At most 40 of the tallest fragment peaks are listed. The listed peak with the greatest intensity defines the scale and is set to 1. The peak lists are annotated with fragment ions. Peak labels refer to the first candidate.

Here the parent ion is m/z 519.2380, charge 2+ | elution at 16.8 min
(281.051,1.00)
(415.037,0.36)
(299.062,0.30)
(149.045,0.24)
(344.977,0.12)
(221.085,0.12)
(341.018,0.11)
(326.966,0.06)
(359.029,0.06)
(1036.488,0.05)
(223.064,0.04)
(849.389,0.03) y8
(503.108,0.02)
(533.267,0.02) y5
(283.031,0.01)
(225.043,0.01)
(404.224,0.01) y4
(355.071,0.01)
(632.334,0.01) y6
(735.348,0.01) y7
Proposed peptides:
1. STNCVEGTAR	90%
Chemical formula: C39H68N14O17S
Cleavages seen: 5 of 9
Order taken from the database: S1-T2, G7-R10

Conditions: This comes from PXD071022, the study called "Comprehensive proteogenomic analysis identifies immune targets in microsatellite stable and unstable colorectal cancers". In terms of species, the sample is from Homo sapiens. The sample: material: primary tumor tissue (colon); clinical group: colorectal adenocarcinoma; extract: HLA class I peptides (W6/32 immunoprecipitation). Enzyme: none (no digestion step). Source instrument: Orbitrap Ascend.